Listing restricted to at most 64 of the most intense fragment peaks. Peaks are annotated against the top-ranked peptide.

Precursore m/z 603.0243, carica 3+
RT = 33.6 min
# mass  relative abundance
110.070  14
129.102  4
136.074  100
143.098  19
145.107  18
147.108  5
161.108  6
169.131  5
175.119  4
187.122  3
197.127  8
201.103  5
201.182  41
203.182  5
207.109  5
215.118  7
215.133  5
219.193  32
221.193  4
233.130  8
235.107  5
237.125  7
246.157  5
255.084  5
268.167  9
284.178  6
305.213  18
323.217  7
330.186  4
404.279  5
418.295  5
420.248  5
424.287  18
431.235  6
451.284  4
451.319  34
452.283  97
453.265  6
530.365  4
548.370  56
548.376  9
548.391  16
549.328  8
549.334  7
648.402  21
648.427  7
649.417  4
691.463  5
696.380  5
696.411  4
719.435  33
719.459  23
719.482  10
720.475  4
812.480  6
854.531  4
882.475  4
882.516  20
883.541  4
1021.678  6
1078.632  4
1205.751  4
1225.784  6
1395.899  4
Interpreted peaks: y1 = 451.319, y2 = 548.370, y4 = 812.480, y8³⁺ = 420.248, b1 = 452.283, b2 = 549.334, b3 = 648.402, b4 = 719.435, b5 = 882.516, b7-H2O = 1078.632, a1 = 424.287, internal PV = 197.127, internal AY = 235.107, internal PVA = 268.167, immonium Y = 136.074, intact tag = 305.213
Peptide call: [+304.2054]-FPVAYITYPK[+304.2054]
Confidence in the match: secure
Formula: C75[13C]14H135N17[15N]2O20
Calculated monoisotopic mass: 1806.0541 Da
Mass error: -1.7 ppm
Explained intensity: 54%
Backbone bonds with an ion: 8 of 9
Precursor neutral mass: 1806.051 Da
Order not fixed by the main ion series: T7-Y8

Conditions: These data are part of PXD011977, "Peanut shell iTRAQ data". The sample derives from Arachis hypogaea. Recorded for this sample: run type: fraction series; material: shell; extract: high-pH reversed-phase peptide fraction; itraq channels: mixed treatment conditions. Protease used: trypsin. The data come from TripleTOF 5600.